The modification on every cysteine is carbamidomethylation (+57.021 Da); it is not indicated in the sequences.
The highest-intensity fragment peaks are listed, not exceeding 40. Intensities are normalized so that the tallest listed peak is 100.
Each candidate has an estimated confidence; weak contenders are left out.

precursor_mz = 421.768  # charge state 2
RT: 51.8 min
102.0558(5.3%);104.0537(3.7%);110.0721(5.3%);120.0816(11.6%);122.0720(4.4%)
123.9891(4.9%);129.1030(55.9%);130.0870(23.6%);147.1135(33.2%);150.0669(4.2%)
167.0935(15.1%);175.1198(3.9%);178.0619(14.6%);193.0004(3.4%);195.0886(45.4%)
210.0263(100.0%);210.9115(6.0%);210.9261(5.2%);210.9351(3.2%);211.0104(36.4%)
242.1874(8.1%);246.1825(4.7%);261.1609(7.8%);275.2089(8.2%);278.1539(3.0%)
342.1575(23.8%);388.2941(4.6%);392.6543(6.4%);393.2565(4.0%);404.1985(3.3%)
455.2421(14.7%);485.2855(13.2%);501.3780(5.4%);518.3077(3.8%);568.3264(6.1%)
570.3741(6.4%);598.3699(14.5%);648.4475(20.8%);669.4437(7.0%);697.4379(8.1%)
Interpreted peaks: Imm-H (110.0721), Imm-F (120.0816), y1-18 (129.1030), y1-17 (130.0870), y1 (147.1135), a2 (167.0935), b2 (195.0886), y2 (275.2089), b3 (342.1575), y3 (388.2941), y6^2 (393.2565), b4 (455.2421), y4 (501.3780), b5 (568.3264), y5 (648.4475)
ID: GHFLLKK
P(correct): 99%
PTMs: none; Elemental formula: C41H67N11O8; Calculated mass: 841.5174 Da; Bond coverage: 6 of 6; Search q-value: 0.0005; Species: Drosophila melanogaster; Precursor neutral mass: 841.521 Da; Residues whose order the peaks leave open: none

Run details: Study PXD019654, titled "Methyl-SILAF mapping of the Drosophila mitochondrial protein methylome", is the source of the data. Species: Drosophila melanogaster. Digestion enzyme: trypsin. Fragmentation type: HCD.